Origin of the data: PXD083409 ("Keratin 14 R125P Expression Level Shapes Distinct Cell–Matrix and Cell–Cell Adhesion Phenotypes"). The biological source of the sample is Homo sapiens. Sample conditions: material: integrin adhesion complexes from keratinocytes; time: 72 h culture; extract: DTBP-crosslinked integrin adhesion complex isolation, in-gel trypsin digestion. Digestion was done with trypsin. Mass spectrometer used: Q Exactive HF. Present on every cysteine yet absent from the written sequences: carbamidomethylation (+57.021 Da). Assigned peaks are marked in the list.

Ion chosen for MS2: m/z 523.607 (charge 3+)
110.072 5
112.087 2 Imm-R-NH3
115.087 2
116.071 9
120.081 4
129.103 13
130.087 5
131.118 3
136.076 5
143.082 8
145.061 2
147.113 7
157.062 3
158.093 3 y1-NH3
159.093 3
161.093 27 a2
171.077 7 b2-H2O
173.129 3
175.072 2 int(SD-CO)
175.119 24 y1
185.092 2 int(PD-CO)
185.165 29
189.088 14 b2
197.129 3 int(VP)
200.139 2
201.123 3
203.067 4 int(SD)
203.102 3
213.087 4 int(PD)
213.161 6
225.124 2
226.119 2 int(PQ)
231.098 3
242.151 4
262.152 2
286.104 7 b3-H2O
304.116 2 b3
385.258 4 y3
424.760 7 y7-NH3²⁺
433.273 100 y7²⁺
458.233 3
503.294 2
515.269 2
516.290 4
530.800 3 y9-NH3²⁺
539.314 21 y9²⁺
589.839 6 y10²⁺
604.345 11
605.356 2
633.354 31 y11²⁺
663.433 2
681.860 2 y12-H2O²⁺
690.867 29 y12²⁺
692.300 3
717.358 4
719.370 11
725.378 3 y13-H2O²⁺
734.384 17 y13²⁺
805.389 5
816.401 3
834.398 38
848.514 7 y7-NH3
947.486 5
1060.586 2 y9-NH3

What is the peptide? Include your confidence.
1) TSDSTPDPQRVPLR, 99%

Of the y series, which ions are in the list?
y1, y3, y7, y9, y10, y11, y12 and y13.